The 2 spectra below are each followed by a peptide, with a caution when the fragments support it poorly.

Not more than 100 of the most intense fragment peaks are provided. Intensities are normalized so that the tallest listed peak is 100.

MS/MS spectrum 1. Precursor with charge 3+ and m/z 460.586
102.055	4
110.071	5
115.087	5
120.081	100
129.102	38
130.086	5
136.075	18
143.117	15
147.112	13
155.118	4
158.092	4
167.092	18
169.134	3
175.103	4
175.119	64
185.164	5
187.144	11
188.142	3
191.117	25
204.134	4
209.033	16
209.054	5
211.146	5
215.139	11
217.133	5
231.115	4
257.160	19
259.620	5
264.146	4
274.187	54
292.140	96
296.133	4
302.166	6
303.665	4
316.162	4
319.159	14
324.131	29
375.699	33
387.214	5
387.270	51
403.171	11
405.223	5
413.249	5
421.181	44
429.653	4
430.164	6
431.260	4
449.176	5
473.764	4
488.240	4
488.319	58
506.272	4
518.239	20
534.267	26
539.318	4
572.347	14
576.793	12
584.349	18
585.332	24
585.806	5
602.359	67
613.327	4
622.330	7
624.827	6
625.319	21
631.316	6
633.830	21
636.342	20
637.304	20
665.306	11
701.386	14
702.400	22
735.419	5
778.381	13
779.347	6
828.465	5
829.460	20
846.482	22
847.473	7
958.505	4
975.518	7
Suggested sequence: IPH[Carbamidomethyl]EPFNTLVR 0.80; else [Carbamidomethyl]-IPHEPFNTLVR 0.05
Peaks accounted for, taking the likeliest candidate: y1 = 175.119, y2 = 274.187, y3 = 387.270, y4 = 488.319, y5 = 602.359, y7 = 846.482, y8 = 975.518, y10++ = 633.830, b2 = 211.146, b3 = 405.223, b4 = 534.267, b5 = 631.316, b5++ = 316.162, b6 = 778.381, y1-NH3 = 158.092, y2-NH3 = 257.160, y5-H2O = 584.349, y5-NH3 = 585.332, y7-H2O = 828.465, y7-NH3 = 829.460, y8-NH3 = 958.505, y9-NH3++ = 576.793, y10-H2O++ = 624.827, y10-NH3++ = 625.319, b3-H2O = 387.214, b8-H2O++ = 488.240, a4 = 506.272, int(TL-CO) = 187.144, int(TL) = 215.139, int(PH[Carbamidomethyl]-CO) = 264.146, int(PH[Carbamidomethyl]) = 292.140, int(H[Carbamidomethyl]E-CO) = 296.133, int(H[Carbamidomethyl]E) = 324.131, int(PH[Carbamidomethyl]E-H2O) = 403.171, int(PH[Carbamidomethyl]E) = 421.181, int(PH[Carbamidomethyl]EPF) = 665.306, int(PH[Carbamidomethyl]EPFN) = 779.347, imm E = 102.055, imm H = 110.071, imm F = 120.081

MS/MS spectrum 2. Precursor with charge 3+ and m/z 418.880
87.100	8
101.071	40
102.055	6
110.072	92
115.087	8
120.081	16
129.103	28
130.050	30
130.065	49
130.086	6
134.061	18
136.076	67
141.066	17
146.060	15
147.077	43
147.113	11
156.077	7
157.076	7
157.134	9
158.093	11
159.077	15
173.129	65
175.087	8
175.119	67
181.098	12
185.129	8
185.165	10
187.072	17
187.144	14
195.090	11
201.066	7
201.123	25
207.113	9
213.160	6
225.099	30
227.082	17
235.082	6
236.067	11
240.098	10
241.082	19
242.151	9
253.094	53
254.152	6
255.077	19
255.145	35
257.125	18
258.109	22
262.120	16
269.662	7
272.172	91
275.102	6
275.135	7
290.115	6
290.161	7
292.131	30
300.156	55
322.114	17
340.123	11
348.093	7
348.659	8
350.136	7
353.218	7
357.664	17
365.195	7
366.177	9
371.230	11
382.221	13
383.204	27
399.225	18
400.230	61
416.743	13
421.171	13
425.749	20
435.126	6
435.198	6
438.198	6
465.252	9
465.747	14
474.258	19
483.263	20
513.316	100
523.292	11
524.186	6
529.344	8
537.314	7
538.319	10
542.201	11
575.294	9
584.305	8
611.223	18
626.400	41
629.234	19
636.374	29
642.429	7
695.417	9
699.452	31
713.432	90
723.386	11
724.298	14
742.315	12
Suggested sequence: SW[Oxidation]DHSIIQPR 0.70; else SW[Oxidation]DHSILQPR 0.20
Peaks accounted for, taking the likeliest candidate: y1 = 175.119, y2 = 272.172, y3 = 400.230, y4 = 513.316, y5 = 626.400, y6 = 713.432, y7++ = 425.749, y8++ = 483.263, y9++ = 584.305, b2 = 290.115, b4 = 542.201, b5 = 629.234, b6 = 742.315, y1-NH3 = 158.093, y2-NH3 = 255.145, y3-H2O = 382.221, y3-NH3 = 383.204, y6-H2O = 695.417, y7-H2O++ = 416.743, y8-H2O++ = 474.258, y9-H2O++ = 575.294, b4-H2O = 524.186, b5-H2O = 611.223, a2 = 262.120, int(SI-CO) = 173.129, int(SI) = 201.123, int(HS) = 225.099, int(IQ) = 242.151, int(DH) = 253.094, imm Q = 101.071, imm H = 110.072

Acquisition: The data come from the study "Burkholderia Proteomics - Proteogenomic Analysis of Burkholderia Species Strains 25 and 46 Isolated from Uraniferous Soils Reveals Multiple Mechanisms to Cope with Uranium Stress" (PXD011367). Organism: Burkholderia sp. H5.7(2011). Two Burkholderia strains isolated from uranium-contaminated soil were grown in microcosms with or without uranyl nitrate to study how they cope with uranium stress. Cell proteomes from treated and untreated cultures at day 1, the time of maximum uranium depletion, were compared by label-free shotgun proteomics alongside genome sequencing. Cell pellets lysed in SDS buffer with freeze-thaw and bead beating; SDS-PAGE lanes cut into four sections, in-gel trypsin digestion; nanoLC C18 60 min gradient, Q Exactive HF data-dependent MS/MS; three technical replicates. Enzyme used for proteolysis: trypsin.